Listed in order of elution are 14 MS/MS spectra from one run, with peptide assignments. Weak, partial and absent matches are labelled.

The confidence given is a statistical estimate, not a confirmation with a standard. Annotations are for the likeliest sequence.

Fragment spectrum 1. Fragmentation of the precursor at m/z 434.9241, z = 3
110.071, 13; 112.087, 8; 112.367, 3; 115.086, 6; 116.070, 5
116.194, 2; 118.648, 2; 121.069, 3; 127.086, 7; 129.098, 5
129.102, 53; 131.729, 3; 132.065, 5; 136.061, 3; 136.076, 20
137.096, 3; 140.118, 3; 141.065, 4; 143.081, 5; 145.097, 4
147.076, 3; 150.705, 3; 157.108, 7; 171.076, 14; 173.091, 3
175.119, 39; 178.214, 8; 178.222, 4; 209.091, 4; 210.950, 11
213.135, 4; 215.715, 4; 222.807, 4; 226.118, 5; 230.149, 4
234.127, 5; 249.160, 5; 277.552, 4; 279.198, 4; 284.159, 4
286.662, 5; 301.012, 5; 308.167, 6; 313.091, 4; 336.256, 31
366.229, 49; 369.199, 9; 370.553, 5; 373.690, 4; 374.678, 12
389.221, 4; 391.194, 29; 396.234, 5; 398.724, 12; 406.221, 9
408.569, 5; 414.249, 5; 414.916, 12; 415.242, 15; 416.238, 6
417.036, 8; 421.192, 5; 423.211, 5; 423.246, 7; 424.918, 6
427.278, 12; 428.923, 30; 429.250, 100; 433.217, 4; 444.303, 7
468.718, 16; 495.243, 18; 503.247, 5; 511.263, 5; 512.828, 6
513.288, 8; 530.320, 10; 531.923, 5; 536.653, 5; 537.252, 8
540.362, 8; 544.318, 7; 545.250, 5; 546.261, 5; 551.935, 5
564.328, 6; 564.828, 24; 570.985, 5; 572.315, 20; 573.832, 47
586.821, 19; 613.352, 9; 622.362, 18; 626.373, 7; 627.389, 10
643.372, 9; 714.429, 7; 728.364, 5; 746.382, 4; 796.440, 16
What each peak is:
y_1 +R 175.12
y_3 +LR 444.30
y_4^2+ +L 279.20
y_6^2+ +SS 366.23
y_9^2+ +KAE 530.32
y_10^2+ +S 573.83
b_5 572.32
b_5^2+ 286.66
b_7 +SS 746.38
b_7^2+ 373.69
b_10^2+ +LLR 564.83
y_1-H2O 157.11
y_3-NH3 427.28
y_4-NH3 540.36
y_5-NH3 627.39
y_6-NH3 714.43
b_4-H2O^2+ 213.14
b_7-H2O 728.36
a_5 544.32
precursor-H2O^3+ 428.92
precursor-NH3^3+ 429.25
imm(R-NH3) 112.09
Proposed sequence: RSKAESSLLRR - 90%
PTMs: none | Calculated monoisotopic mass: 1301.7528 Da | Error: -1.8 ppm | Bonds covered: 6 of 10 | Source protein: Required for drug-induced death protein 1 (C1orf115, Q9H7X2) | Location: 8-18

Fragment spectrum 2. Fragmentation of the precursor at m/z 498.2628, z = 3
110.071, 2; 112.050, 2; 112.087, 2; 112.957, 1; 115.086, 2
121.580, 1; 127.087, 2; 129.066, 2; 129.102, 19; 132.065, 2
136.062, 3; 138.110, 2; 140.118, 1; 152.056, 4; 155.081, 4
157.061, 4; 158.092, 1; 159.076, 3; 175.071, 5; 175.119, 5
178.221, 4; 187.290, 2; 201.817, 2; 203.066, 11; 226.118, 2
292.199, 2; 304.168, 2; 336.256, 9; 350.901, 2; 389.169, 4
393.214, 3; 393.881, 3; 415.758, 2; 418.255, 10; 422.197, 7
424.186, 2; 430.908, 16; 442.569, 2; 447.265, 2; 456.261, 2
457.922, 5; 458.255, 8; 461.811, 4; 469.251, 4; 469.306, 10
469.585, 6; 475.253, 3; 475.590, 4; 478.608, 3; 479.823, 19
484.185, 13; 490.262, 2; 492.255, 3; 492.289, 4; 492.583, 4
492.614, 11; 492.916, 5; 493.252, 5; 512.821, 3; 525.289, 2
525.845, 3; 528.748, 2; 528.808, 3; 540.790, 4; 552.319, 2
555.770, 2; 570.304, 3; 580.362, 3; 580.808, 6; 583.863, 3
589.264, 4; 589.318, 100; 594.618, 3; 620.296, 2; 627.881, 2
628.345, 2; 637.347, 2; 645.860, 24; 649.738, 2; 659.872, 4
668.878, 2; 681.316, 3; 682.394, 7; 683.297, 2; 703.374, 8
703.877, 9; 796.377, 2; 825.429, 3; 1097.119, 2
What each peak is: nothing assigned
Proposed sequence: unassigned

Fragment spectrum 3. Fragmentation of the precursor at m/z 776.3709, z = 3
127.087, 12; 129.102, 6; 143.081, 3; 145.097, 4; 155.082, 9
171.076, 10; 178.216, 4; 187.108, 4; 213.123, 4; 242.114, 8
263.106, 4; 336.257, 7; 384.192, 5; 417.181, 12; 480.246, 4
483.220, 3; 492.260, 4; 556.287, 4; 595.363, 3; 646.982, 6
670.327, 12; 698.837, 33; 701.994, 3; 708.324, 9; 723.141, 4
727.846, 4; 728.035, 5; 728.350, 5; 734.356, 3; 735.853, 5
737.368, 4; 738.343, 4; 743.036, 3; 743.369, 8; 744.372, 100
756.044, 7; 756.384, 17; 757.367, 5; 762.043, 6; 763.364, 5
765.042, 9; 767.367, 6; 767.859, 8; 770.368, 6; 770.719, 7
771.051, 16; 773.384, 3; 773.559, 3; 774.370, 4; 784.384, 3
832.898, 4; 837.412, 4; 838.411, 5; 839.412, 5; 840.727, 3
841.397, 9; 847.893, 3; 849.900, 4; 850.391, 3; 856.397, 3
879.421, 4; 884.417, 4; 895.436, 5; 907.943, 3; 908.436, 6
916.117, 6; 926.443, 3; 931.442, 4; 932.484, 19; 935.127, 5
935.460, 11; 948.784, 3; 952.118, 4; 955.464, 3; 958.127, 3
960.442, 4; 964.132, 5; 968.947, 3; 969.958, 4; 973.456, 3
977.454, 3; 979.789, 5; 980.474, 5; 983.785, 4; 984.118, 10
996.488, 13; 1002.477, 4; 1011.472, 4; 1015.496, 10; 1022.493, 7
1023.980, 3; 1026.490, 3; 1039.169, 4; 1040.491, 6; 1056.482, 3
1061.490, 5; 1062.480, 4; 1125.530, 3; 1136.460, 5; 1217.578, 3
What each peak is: nothing assigned
Proposed sequence: unknown

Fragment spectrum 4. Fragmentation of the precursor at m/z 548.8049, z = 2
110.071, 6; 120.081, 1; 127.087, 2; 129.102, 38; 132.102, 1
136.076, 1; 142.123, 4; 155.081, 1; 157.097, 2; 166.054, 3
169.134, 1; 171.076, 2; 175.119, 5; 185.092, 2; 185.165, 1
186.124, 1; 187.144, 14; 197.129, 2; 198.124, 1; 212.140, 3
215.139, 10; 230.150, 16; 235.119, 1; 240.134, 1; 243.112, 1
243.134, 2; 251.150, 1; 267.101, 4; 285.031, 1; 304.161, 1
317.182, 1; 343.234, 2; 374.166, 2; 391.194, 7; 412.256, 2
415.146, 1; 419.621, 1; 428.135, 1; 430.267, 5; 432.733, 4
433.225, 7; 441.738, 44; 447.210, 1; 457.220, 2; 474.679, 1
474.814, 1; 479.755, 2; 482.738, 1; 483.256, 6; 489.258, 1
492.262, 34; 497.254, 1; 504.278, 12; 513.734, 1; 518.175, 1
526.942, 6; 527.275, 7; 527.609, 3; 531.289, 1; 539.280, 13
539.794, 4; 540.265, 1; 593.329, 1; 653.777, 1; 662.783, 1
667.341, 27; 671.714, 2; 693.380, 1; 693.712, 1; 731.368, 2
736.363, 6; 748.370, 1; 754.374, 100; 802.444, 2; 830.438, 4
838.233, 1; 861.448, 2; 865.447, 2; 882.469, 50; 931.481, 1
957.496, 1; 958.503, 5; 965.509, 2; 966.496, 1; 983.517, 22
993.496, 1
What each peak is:
y_1 +R 175.12
y_2 +E 304.16
y_3 +S 391.19
y_4 +L 504.28
y_5 +Y 667.34
y_6 +S 754.37
y_7 +K 882.47
y_7^2+ 441.74
y_8 +T 983.52
y_8^2+ 492.26
b_2 +IT 215.14
b_3 +K 343.23
b_4 +S 430.27
b_5 +Y 593.33
y_3-NH3 374.17
y_6-H2O 736.36
y_7-NH3 865.45
y_7-H2O^2+ 432.73
y_7-NH3^2+ 433.23
y_8-H2O 965.51
y_8-NH3 966.50
y_8-H2O^2+ 483.26
b_2-H2O 197.13
b_4-H2O 412.26
a_2 187.14
precursor-H2O^2+ 539.79
internal-TK-H2O 212.14
internal-TK 230.15
internal-TKS 317.18
imm(Y) 136.08
Proposed sequence: ITKSYLSER - 99%
PTMs: none | Calculated monoisotopic mass: 1095.5924 Da | Error: +2.6 ppm | Bonds covered: 8 of 8 | Source protein: N-acetyltransferase 8 (NAT8, Q9UHE5) | Location: 97-105

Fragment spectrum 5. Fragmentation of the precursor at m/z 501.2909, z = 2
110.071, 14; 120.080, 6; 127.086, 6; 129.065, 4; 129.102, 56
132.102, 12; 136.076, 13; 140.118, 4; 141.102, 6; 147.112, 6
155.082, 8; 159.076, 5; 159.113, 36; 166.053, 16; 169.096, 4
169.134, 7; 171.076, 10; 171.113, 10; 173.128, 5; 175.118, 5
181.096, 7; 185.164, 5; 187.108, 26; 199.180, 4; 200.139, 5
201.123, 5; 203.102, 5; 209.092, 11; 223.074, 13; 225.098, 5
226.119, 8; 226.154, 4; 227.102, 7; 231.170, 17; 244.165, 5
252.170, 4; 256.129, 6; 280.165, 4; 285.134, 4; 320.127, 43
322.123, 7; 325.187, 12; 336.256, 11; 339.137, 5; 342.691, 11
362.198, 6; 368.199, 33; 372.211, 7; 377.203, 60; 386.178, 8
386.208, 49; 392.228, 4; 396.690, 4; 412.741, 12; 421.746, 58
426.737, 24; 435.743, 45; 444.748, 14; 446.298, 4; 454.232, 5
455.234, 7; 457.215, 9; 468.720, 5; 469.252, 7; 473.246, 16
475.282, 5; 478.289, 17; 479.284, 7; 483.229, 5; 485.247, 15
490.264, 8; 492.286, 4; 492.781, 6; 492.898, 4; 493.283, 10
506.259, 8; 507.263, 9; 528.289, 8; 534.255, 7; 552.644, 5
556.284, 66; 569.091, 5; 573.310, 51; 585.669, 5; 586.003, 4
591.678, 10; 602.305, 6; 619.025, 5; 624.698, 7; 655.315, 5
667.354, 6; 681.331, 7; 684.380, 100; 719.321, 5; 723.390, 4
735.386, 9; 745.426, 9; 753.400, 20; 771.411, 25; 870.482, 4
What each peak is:
y_1 +L 132.10
y_2 +V 231.17
y_4 +KS 446.30
b_3 +NRD 386.18
b_4 +V 485.25
b_5 +A 556.28
b_6 +K 684.38
b_6^2+ 342.69
b_7 +S 771.41
b_7^2+ 386.21
b_8 +V 870.48
b_8^2+ 435.74
b_6-NH3 667.35
b_7-H2O 753.40
b_7-H2O^2+ 377.20
b_8-H2O^2+ 426.74
a_5 528.29
precursor-H2O^2+ 492.29
precursor-NH3^2+ 492.78
Proposed sequence: NRDVAKSVL - 90%
PTMs: none | Calculated monoisotopic mass: 1000.5665 Da | Error: +0.7 ppm | Bonds covered: 6 of 8 | Source protein: BTB/POZ domain-containing protein 10 (BTBD10, Q9BSF8) | Location: 351-359

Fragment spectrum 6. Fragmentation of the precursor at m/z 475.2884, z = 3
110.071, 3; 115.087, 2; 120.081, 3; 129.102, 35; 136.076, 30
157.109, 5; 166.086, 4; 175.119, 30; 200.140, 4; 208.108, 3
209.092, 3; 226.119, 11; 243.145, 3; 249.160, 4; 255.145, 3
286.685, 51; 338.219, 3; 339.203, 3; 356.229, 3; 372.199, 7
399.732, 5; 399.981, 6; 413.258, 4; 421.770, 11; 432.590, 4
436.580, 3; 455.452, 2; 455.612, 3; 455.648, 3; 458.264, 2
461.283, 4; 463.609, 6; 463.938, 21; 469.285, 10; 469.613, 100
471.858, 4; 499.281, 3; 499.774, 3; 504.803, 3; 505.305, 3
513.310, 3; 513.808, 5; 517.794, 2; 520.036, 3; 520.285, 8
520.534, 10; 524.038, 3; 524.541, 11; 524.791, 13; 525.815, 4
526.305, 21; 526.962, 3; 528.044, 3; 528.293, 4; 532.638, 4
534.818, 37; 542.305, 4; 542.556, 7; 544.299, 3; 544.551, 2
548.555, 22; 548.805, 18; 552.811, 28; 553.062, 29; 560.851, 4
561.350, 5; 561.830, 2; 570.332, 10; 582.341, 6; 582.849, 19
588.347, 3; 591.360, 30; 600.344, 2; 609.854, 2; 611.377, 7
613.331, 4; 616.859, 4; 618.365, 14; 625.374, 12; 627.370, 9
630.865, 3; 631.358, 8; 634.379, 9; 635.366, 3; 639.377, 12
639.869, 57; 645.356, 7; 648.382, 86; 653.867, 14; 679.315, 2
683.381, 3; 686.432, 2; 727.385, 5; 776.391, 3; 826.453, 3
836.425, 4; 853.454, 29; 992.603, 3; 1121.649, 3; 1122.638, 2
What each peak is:
y_1 +R 175.12
y_5 686.43
y_6^2+ +R 421.77
y_8^2+ +PE 534.82
y_9^2+ +L 591.36
y_10^2+ +N 648.38
y_10^3+ 432.59
b_2 +KN 243.15
b_3 +L 356.23
b_9^2+ 560.85
b_10^2+ +E 625.37
y_1-H2O 157.11
y_6-NH3^2+ 413.26
y_8-H2O^2+ 525.82
y_8-NH3^2+ 526.31
y_9-NH3^2+ 582.85
y_10-H2O^2+ 639.38
y_10-NH3^2+ 639.87
b_2-NH3 226.12
b_3-H2O 338.22
b_3-NH3 339.20
b_10-NH3^2+ 616.86
precursor-H2O^3+ 469.29
precursor-NH3^3+ 469.61
b_9^2+ isotope 561.35
Proposed sequence: KNLPERLLRER - 98%
PTMs: none | Calculated monoisotopic mass: 1422.8419 Da | Error: +1.0 ppm | Bonds covered: 7 of 10 | Source protein: Clustered mitochondria protein homolog (CLUH, O75153) | Location: 370-380

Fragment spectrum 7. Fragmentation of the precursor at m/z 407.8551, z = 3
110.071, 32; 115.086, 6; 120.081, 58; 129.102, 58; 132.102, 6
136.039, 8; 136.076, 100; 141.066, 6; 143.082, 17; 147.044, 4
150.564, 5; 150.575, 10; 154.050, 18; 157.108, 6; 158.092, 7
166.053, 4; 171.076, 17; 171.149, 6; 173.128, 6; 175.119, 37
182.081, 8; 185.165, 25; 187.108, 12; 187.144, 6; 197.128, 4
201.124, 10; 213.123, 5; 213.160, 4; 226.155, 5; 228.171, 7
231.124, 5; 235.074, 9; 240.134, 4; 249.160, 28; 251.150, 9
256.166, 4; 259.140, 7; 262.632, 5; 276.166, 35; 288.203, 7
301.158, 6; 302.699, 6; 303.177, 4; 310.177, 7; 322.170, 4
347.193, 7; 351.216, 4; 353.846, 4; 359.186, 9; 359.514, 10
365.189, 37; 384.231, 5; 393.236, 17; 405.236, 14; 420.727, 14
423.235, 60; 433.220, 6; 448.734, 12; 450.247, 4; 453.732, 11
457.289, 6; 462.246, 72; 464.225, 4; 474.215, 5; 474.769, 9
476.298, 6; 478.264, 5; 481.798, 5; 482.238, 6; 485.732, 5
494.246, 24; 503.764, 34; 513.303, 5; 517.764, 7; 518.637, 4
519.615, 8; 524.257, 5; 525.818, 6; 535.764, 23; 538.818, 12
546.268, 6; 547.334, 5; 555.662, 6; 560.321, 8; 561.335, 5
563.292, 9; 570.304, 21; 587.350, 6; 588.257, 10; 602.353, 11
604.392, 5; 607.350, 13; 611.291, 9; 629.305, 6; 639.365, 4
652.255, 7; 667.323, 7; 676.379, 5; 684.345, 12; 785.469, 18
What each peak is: nothing assigned
Proposed sequence: unknown

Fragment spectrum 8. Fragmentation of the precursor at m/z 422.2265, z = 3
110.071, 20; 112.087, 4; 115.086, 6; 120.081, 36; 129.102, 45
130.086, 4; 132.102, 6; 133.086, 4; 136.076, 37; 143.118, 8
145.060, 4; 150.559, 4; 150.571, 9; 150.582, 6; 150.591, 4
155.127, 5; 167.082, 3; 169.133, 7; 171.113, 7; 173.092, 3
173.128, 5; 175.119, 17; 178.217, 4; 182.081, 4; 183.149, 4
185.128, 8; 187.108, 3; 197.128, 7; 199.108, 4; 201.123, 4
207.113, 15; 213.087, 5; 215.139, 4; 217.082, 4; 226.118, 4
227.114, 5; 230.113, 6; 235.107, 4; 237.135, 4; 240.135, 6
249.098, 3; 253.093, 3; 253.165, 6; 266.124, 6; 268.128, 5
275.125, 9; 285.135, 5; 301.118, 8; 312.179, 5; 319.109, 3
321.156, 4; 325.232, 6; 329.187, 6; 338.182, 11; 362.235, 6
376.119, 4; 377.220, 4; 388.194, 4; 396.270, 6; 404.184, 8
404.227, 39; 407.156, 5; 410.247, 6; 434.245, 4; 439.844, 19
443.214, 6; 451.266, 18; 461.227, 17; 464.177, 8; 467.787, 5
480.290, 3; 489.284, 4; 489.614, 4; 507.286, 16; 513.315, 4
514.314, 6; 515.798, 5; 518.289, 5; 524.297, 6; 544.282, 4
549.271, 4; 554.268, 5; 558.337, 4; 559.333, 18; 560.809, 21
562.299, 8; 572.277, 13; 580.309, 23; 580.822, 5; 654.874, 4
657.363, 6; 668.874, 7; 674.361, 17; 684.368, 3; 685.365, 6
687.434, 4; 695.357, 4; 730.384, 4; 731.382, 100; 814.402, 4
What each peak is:
y_1 +R 175.12
y_2 +Y 338.18
y_3 +I 451.27
y_4 +E 580.31
y_9^2+ 560.81
b_2 +GS 145.06
b_4 +SR 388.19
b_6 +PS 572.28
b_7 +I 685.37
b_8 +E 814.40
y_2-NH3 321.16
y_4-H2O 562.30
b_6-H2O 554.27
a_6 544.28
a_7 657.36
imm(R-NH3) 112.09
imm(Y) 136.08
Proposed sequence: GSSRPSIEIYR - 99%
PTMs: none | Calculated monoisotopic mass: 1263.6571 Da | Error: +0.4 ppm | Bonds covered: 7 of 10 | Source protein: Zinc finger CCCH domain-containing protein 14 (ZC3H14, Q6PJT7) | Location: 206-216

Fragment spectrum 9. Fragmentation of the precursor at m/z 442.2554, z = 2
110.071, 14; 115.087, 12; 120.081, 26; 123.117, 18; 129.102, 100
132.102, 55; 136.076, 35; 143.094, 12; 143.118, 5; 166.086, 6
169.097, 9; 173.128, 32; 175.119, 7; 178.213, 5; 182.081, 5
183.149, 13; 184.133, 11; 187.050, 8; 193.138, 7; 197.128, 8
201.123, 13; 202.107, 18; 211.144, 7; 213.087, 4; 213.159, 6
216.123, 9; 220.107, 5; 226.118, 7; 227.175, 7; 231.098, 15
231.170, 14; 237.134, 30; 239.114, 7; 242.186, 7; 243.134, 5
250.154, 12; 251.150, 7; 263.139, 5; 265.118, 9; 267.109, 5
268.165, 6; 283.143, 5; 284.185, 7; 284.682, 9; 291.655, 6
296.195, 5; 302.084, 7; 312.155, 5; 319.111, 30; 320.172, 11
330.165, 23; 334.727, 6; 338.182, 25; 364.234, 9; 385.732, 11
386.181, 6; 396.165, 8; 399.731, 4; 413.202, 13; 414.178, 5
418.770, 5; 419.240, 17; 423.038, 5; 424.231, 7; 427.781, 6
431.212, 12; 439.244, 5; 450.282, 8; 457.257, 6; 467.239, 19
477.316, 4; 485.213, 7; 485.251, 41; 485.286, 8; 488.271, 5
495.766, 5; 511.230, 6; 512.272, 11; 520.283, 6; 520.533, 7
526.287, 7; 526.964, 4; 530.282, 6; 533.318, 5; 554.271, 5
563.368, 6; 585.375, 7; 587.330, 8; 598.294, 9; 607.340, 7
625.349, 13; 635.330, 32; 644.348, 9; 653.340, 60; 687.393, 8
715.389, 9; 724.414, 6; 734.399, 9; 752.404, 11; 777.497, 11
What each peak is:
y_1 +L 132.10
y_2 +V 231.17
b_2 +VH 237.13
b_3 +T 338.18
b_4 +F 485.25
b_5^2+ +P 291.66
b_6 +A 653.34
b_7 +V 752.40
y_2-H2O 213.16
b_3-H2O 320.17
b_4-H2O 467.24
b_6-H2O 635.33
b_7-H2O 734.40
a_4 457.26
a_6 625.35
a_7 724.41
internal-PAV 268.17
internal-HTF 386.18
imm(H) 110.07
imm(F) 120.08
Proposed sequence: VHTFPAVL - 95%
PTMs: none | Calculated monoisotopic mass: 882.4963 Da | Error: -0.1 ppm | Bonds covered: 6 of 7

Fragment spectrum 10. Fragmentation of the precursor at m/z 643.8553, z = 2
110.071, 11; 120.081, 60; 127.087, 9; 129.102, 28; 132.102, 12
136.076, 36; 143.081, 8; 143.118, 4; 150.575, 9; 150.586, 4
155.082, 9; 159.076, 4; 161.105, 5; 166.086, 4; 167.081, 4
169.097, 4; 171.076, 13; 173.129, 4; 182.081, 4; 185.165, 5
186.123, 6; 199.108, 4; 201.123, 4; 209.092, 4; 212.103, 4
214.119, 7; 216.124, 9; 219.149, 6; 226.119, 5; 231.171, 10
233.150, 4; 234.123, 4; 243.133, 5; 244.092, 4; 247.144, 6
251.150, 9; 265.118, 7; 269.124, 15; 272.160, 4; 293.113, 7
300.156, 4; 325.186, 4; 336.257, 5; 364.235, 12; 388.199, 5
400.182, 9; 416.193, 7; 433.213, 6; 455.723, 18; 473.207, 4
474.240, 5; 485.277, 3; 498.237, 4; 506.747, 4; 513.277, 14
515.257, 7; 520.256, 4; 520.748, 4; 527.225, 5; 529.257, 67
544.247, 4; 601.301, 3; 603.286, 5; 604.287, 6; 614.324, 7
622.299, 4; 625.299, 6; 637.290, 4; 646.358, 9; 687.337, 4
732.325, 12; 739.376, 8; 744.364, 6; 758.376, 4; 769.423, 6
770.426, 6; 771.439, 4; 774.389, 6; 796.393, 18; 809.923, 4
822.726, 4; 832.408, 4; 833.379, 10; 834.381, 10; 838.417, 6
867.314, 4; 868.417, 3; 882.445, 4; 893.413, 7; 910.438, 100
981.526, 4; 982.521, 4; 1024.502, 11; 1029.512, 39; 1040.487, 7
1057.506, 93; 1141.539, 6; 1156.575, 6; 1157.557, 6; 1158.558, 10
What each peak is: nothing assigned
Proposed sequence: none found

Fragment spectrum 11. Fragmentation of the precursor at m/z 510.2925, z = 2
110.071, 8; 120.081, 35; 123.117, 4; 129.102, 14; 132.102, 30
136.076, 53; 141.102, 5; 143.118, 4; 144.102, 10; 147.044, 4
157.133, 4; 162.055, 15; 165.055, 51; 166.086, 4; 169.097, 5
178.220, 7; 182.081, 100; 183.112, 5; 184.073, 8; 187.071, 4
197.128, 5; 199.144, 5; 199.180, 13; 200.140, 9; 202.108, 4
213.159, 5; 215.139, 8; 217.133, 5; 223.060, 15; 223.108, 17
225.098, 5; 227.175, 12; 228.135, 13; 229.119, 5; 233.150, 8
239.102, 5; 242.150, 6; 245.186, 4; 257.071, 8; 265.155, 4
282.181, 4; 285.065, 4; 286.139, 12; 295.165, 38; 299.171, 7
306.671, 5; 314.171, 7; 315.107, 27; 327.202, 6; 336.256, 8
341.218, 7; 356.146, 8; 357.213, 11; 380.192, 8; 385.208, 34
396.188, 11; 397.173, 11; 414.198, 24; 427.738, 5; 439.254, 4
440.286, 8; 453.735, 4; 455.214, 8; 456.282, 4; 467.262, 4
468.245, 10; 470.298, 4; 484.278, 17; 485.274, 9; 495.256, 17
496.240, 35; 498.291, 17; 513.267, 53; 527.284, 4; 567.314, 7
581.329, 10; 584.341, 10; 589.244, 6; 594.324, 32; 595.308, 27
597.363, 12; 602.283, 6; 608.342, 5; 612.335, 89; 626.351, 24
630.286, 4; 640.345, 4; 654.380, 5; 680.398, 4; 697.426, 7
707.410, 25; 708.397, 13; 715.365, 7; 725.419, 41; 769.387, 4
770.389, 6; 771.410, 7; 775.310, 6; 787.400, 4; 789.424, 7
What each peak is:
y_1 +Y 182.08
y_2 +I 295.17
b_2 +QV 228.14
b_3 +A 299.17
b_4 +D 414.20
b_5 +V 513.27
b_6 +V 612.34
b_7 +L 725.42
b_4-H2O 396.19
b_4-NH3 397.17
b_5-H2O 495.26
b_5-NH3 496.24
b_6-H2O 594.32
b_6-NH3 595.31
b_7-H2O 707.41
b_7-NH3 708.40
a_2 200.14
a_5 485.27
a_6 584.34
a_7 697.43
internal-AD 187.07
internal-VV 199.14
internal-LI-CO 199.18
internal-VL 213.16
internal-LI 227.18
internal-VAD 286.14
internal-DVV 314.17
internal-VADV 385.21
imm(Y) 136.08
Proposed sequence: QVADVVLIY - 98%
PTMs: none | Calculated monoisotopic mass: 1018.5699 Da | Error: +0.5 ppm | Bonds covered: 7 of 8 | Source protein: Rho guanine nucleotide exchange factor 26 (ARHGEF26, Q96DR7) | Location: 811-819

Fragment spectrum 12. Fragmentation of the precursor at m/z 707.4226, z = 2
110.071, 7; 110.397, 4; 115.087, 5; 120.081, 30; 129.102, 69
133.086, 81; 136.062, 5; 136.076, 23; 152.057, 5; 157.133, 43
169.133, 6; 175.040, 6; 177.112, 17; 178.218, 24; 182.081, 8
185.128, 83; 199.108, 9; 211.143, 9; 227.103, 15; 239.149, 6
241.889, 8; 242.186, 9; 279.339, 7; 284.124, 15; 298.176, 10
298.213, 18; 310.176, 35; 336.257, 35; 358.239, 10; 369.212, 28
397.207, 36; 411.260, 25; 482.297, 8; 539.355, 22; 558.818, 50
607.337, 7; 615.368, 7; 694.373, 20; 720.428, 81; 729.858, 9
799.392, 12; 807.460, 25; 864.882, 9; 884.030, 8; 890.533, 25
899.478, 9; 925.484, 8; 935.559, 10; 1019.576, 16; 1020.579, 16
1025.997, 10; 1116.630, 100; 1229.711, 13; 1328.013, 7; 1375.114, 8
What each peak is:
y_1 +Y 182.08
y_2 +K 310.18
y_6 720.43
y_8 +GI 890.53
y_9 +E 1019.58
y_10 +P 1116.63
y_10^2+ 558.82
y_11 +L 1229.71
b_2 +AL 185.13
b_3 +L 298.21
a_2 157.13
internal-PE-CO 199.11
internal-LP 211.14
internal-PE 227.10
internal-LK 242.19
internal-PEG 284.12
internal-IPS 298.18
internal-LPEG 397.21
internal-IPSL 411.26
internal-PSLLK 539.36
imm(Y) 136.08
y_9 isotope 1020.58
Proposed sequence: ALLPEGIPSLLKY - 99%
PTMs: none | Calculated monoisotopic mass: 1412.8279 Da | Error: +1.9 ppm | Bonds covered: 7 of 12 | Source protein: Microsomal triglyceride transfer protein large subunit (MTTP, P55157) | Location: 480-492

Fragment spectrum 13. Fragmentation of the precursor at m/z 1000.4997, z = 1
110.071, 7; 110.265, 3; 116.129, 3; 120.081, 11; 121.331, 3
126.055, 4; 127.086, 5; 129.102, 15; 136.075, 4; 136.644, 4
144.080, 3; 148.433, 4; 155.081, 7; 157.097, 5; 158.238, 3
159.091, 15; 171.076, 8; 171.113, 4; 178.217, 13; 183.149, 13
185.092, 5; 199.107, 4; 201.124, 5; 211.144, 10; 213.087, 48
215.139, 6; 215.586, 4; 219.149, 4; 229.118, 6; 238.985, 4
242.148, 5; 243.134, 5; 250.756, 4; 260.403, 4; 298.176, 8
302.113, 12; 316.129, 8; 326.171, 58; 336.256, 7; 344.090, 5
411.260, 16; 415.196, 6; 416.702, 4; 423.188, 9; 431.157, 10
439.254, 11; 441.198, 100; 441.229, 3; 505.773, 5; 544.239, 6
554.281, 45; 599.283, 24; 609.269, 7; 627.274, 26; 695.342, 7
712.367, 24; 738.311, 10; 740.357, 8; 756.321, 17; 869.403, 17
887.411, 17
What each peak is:
y_7 887.41
b_2 +IP 211.14
b_3 +D 326.17
b_4 +L 439.25
b_5 +D 554.28
b_6 +W 740.36
b_7 +E 869.40
y_2-H2O 243.13
y_4-H2O 544.24
a_2 183.15
a_3 298.18
a_4 411.26
a_6 712.37
internal-LDW 415.20
internal-DWE 431.16
internal-PDLD 441.20
internal-PDLDW 627.27
internal-PDLDWE 756.32
imm(W) 159.09
Proposed sequence: IPDLDWEL - 95%
PTMs: none | Calculated monoisotopic mass: 999.4913 Da | Error: +1.1 ppm | Bonds covered: 7 of 7 | Source protein: Kinesin-associated protein 3 (KIFAP3, Q92845) | Location: 533-540

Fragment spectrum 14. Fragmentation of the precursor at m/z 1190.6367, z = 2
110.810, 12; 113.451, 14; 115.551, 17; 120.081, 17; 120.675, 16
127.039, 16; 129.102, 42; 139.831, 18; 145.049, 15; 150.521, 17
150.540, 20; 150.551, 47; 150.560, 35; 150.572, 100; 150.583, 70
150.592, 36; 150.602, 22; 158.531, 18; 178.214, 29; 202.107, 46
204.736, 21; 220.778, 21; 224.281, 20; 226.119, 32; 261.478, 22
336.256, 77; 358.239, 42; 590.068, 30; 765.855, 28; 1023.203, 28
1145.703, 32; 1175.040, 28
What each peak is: nothing assigned
Proposed sequence: no peptide assigned

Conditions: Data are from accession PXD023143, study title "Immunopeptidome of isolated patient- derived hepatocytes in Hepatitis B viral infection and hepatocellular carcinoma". Derived from Homo sapiens. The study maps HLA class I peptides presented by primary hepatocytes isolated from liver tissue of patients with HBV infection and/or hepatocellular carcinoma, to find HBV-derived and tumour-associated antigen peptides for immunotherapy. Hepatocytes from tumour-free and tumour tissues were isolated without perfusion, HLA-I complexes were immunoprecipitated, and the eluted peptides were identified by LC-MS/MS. Keep in mind that nobody digested this sample with a protease before measuring it. Spectra were recorded on Orbitrap Fusion Lumos using HCD fragmentation.